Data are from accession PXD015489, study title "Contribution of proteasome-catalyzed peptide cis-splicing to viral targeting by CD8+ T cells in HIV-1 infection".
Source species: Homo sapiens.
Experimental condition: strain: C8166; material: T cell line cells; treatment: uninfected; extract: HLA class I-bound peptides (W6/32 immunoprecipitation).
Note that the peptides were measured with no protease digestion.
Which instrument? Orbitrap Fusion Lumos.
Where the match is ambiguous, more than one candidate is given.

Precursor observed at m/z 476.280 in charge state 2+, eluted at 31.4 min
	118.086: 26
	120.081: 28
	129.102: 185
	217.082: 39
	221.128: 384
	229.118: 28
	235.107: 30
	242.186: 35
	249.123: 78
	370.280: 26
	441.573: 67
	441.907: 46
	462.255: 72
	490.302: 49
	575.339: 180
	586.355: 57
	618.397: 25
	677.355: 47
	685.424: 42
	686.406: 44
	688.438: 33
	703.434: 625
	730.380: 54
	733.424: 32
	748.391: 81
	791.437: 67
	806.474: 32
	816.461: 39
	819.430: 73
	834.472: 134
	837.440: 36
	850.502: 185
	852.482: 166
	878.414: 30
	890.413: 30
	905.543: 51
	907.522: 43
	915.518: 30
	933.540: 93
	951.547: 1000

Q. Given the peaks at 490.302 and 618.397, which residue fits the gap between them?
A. Peak-to-peak difference 128.095; matches lysine (K), residue mass 128.095.

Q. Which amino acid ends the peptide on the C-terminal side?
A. Residue: valine (V).

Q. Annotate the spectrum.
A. 118.09 [y1] | 120.08 [imm(F)] | 217.08 [int. SE] | 221.13 [a2] | 229.12 [y2-H2O] | 242.19 [int. KL] | 249.12 [b2] | 370.28 [int. KLK] | 462.26 [y4] | 490.30 [b4] | 575.34 [y5] | 618.40 [b5] | 685.42 [y6-H2O] | 686.41 [y6-NH3] | 703.43 [y6] | 806.47 [a7] | 816.46 [b7-H2O] | 834.47 [b7] | 850.50 [y7] | 951.55 [prec]

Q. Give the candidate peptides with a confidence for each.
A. TFKLKSEV
ID confidence: 0.99
Other candidates: -

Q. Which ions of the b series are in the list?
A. b2, b4, b5 and b7.

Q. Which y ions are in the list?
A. y1, y4, y5, y6 and y7.

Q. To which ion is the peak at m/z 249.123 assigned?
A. For m/z 249.123, the assignment is b2: the first 2 residues (TF), charge 1+.

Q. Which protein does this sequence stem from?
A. Serine protease FAM111B (FAM111B, Q6SJ93), residues 53 to 60.